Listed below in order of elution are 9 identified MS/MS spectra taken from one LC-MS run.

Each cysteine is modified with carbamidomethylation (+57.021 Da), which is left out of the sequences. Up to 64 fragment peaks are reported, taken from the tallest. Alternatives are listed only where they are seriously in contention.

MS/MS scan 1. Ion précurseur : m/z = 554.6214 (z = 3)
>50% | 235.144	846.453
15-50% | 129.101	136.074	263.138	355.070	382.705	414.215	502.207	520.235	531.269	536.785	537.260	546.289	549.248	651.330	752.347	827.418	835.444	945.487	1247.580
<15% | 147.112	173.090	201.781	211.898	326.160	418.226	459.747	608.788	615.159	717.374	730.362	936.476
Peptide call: KQQEHLAPAGAPMQR 90%
Mass error: -2.6 ppm
Bond coverage: 5 of 14
Fragment annotation:
* 326.160 = b_5²⁺
* 382.705 = b_6²⁺
* 414.215 = y_8²⁺
* 418.226 = b_7²⁺
* 531.269 = y_4
* 651.330 = b_5
* 730.362 = y_7
* 827.418 = y_8
* 835.444 = b_7

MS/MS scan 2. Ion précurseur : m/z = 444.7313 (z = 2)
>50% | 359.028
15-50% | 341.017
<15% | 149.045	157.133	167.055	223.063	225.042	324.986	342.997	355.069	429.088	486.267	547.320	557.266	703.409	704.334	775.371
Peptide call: LAFDASHK 90%
Mass error: -2.3 ppm
Bond coverage: 3 of 7
Fragment annotation:
* 157.133 = a_2
* 557.266 = y_5
* 704.334 = y_6
* 775.371 = y_7

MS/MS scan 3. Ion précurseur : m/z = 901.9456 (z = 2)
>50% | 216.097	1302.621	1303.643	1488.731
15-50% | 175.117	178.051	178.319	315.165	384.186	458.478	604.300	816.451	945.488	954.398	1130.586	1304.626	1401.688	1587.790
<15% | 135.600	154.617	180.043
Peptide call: SQVSVGDNAELVENSVR 99%
Mass error: -2.2 ppm
Bond coverage: 9 of 16
Fragment annotation:
* 175.117 = y_1
* 216.097 = b_2
* 315.165 = b_3
* 384.186 = b_4-H2O
* 604.300 = y_5
* 816.451 = y_7
* 945.488 = y_8
* 1130.586 = y_10
* 1302.621 = y_12
* 1401.688 = y_13
* 1488.731 = y_14
* 1587.790 = y_15

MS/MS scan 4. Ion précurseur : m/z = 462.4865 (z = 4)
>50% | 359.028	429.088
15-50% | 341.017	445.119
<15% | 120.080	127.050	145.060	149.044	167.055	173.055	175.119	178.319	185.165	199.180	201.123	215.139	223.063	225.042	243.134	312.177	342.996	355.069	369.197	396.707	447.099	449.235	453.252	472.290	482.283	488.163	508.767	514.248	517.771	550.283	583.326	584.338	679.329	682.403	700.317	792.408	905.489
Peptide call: VLGDEADIEIIETHHR 90%
Mass error: -2.8 ppm
Bond coverage: 10 of 15
Fragment annotation:
* 175.119 = y_1
* 185.165 = a_2
* 312.177 = y_2
* 396.707 = y_6²⁺
* 449.235 = y_3
* 453.252 = y_7²⁺
* 508.767 = y_8-H2O²⁺
* 514.248 = b_5
* 517.771 = y_8²⁺
* 550.283 = y_4
* 679.329 = y_5
* 700.317 = b_7
* 792.408 = y_6
* 905.489 = y_7

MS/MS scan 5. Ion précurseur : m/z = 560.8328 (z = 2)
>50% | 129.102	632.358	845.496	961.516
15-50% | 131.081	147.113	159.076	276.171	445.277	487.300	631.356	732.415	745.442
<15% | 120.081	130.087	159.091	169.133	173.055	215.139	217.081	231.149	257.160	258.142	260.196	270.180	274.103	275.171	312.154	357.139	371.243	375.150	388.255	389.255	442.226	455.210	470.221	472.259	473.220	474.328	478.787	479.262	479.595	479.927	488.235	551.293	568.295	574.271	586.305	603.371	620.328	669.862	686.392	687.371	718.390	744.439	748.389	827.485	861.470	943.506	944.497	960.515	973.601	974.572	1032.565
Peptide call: FKLEETILK 99%
Mass error: -2.6 ppm
Bond coverage: 8 of 8
Fragment annotation:
* 120.081 = immonium F
* 129.102 = y_1-H2O
* 130.087 = y_1-NH3
* 147.113 = y_1
* 260.196 = y_2
* 276.171 = b_2
* 371.243 = b_3-H2O
* 389.255 = b_3
* 473.220 = internal LEET
* 474.328 = y_4
* 478.787 = y_8-NH3²⁺
* 487.300 = y_8²⁺
* 603.371 = y_5
* 732.415 = y_6
* 748.389 = b_6
* 827.485 = y_7-H2O
* 845.496 = y_7
* 861.470 = b_7
* 973.601 = y_8
Another precursor seems to contribute: SADTLWGIQK, charge 2, m/z 559.79; its peaks: b_2 159.076, b_3 274.103, y_2 275.171, b_4 375.150, y_3 388.255, y_4 445.277, b_5 488.235, y_5 631.356, y_6 744.439, y_8 960.515

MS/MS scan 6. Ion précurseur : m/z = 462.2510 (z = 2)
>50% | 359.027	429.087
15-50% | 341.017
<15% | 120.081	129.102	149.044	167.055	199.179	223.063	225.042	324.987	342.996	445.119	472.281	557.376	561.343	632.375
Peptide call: SGFAFIGPK 90%
Mass error: -4.1 ppm
Bond coverage: 2 of 8
Fragment annotation:
* 120.081 = immonium F
* 129.102 = y_1-H2O
* 561.343 = y_5
* 632.375 = y_6

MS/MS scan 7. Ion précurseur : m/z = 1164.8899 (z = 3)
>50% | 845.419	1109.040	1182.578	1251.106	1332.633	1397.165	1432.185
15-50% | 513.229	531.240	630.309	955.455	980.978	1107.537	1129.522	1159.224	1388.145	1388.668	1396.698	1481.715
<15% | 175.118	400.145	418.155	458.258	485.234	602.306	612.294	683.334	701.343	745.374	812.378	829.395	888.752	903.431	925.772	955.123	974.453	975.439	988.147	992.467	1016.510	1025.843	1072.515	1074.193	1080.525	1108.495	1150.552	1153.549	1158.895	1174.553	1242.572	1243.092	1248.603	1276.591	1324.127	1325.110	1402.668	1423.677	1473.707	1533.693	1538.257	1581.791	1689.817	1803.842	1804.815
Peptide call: GDTGSLVAQYHFGQAGVDSLRPYVEGGFGHQSR 99%
Mass error: -3.7 ppm
Bond coverage: 17 of 32
Fragment annotation:
* 175.118 = y_1
* 400.145 = b_5-H2O
* 418.155 = b_5
* 513.229 = b_6-H2O
* 531.240 = b_6
* 612.294 = b_7-H2O
* 630.309 = b_7
* 683.334 = b_8-H2O
* 701.343 = b_8
* 745.374 = y_13²⁺
* 812.378 = b_9-NH3
* 829.395 = b_9
* 845.419 = y_15²⁺
* 974.453 = y_9
* 975.439 = b_10-NH3
* 980.978 = y_18²⁺
* 992.467 = b_10
* 1016.510 = y_19²⁺
* 1080.525 = b_21²⁺
* 1107.537 = y_31³⁺
* 1109.040 = y_21²⁺
* 1129.522 = b_11
* 1158.895 = prec-H2O³⁺
* 1159.224 = prec-NH3³⁺
* 1182.578 = y_22²⁺
* 1248.603 = a_12
* 1251.106 = y_23²⁺
* 1276.591 = b_12
* 1324.127 = y_24-NH3²⁺
* 1332.633 = y_24²⁺
* 1388.145 = y_25-NH3²⁺
* 1423.677 = y_26-NH3²⁺
* 1432.185 = y_26²⁺
* 1481.715 = y_27²⁺
* 1538.257 = y_28²⁺
* 1581.791 = y_29²⁺
* 1803.842 = b_18

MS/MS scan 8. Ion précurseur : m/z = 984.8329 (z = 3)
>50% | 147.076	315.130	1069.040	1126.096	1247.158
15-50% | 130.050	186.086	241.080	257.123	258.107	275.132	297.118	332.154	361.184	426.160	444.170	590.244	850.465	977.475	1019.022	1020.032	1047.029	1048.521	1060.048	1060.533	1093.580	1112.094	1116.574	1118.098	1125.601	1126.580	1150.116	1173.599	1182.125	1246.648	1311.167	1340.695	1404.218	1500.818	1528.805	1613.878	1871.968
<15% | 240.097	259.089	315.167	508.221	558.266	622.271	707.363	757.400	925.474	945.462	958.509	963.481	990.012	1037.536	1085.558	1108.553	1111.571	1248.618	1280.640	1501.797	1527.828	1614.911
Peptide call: VFNM[Oxidation]NKPGALLNIVHGGAEGTLIEEGQQ 90%
Mass error: -1.4 ppm
Bond coverage: 13 of 27
Fragment annotation:
* 130.050 = y_1-NH3
* 147.076 = y_1
* 186.086 = internal GQ
* 241.080 = internal EE-H2O
* 257.123 = y_2-H2O
* 258.107 = y_2-NH3
* 259.089 = internal EE
* 275.132 = y_2
* 315.130 = y_3-NH3
* 332.154 = y_3
* 361.184 = b_3
* 444.170 = y_4-NH3
* 508.221 = b_4
* 558.266 = b_5-CH4SO
* 590.244 = y_5
* 622.271 = b_5
* 925.474 = b_18²⁺
* 990.012 = b_19²⁺
* 1060.048 = b_21-H2O²⁺
* 1060.533 = b_21-NH3²⁺
* 1069.040 = b_21²⁺
* 1116.574 = b_22-H2O²⁺
* 1125.601 = b_22²⁺
* 1126.096 = b_22²⁺ 13C
* 1173.599 = b_23-NH3²⁺
* 1182.125 = b_23²⁺
* 1246.648 = b_24²⁺
* 1247.158 = b_24²⁺ 13C
* 1311.167 = b_25²⁺
* 1527.828 = b_14

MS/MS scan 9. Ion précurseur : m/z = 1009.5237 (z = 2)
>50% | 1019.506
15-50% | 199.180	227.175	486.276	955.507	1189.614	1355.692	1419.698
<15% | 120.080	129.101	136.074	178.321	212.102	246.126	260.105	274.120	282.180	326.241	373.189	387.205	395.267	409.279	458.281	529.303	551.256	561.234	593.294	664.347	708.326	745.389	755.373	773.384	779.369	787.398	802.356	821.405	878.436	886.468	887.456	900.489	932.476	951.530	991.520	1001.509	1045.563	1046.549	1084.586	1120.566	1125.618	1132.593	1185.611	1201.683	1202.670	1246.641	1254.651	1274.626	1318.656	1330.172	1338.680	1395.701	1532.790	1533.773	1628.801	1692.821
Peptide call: LIVCITEGIPTLDM[Oxidation]LDAK 99%
Mass error: -7.3 ppm
Bond coverage: 11 of 17
Fragment annotation:
* 129.101 = y_1-H2O
* 199.180 = a_2
* 227.175 = b_2
* 246.126 = internal CI-CO
* 260.105 = internal VC
* 274.120 = internal CI
* 326.241 = b_3
* 373.189 = internal IVC
* 458.281 = a_4
* 486.276 = b_4
* 593.294 = y_5
* 708.326 = y_6
* 821.405 = y_7
* 886.468 = b_8
* 955.507 = y_9-CH4SO
* 1001.509 = y_9-H2O
* 1019.506 = y_9
* 1125.618 = y_11-CH4SO
* 1132.593 = y_10
* 1189.614 = y_11
* 1254.651 = y_12-CH4SO
* 1318.656 = y_12
* 1419.698 = y_13
* 1532.790 = y_14
* 1692.821 = y_15

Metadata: The digest was prepared with trypsin. The peptide ions were fragmented by HCD; the mass spectrometer was LTQ Orbitrap Elite.